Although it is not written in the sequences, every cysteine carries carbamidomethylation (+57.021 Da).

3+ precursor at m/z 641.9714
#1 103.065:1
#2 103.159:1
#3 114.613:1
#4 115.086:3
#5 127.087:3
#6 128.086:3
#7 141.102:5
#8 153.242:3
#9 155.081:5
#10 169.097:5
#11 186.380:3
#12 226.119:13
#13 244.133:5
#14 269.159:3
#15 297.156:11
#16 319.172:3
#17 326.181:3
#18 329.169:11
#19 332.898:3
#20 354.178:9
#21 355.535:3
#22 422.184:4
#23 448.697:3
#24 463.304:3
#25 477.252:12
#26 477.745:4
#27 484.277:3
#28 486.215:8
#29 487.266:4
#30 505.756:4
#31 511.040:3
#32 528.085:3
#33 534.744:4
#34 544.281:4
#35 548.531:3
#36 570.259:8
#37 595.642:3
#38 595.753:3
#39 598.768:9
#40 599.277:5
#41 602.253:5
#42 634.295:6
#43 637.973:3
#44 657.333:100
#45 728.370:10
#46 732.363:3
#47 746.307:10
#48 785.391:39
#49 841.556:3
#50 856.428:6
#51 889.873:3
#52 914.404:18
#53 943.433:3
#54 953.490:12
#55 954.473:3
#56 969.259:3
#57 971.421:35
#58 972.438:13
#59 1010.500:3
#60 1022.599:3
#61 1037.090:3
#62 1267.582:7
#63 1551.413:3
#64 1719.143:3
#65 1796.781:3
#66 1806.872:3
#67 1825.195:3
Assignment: no peptide assigned
Precursor neutral mass: 1922.892 Da

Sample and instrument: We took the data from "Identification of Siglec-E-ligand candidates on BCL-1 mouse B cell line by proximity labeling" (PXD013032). Species: Mus musculus. Recorded for this sample: strain: BCL-1; material: B cell line cells; treatment: Siglec-E-Fc bait; extract: streptavidin-enriched biotinylated proteins; fraction: gel area 4. Proteins were cut into peptides with trypsin. Mass spectrometer: Orbitrap Fusion. Fragmentation method: HCD.